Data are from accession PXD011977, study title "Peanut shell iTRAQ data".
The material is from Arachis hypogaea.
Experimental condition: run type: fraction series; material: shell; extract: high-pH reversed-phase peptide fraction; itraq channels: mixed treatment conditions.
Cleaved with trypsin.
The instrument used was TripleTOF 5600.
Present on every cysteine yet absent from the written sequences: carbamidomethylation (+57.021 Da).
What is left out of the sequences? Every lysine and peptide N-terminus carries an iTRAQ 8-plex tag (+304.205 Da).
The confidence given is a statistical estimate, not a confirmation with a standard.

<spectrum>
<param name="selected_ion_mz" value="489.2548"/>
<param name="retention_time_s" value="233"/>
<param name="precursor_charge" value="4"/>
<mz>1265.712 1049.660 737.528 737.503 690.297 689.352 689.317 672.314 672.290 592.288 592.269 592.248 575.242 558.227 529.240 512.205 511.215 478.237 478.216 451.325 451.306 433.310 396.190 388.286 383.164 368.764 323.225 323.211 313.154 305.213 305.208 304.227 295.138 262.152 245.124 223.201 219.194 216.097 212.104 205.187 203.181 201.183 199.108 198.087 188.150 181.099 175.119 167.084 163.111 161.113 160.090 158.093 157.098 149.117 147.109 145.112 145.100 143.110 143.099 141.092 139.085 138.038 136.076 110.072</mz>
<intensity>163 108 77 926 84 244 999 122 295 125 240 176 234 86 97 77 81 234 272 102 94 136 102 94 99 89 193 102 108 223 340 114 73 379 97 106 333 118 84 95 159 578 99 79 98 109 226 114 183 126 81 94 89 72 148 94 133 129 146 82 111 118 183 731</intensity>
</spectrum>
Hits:
1) KPTNTDPNSESR [firm]
Chemical formula: C67[13C]14H136N24[15N]2O29
Theoretical neutral mass: 1953.0377 Da
Precursor error: -24.3 ppm
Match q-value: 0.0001
Precursor neutral mass: 1952.990 Da
Stretches of unproven order: P2-N4, T5-D6, S9-E10
Assignments:
* 689.317 = y(6)
* 737.503 = b(1)
* 262.152 = y(2)
* 672.290 = y(6)-NH3
* 478.216 = y(4)
* 592.269 = y(5)
* 575.242 = y(5)-NH3
* 175.119 = y(1)
* 305.213 = tag ion
* 1265.712 = b(6)
* 1049.660 = b(4)
* 245.124 = y(2)-NH3
* 158.093 = y(1)-NH3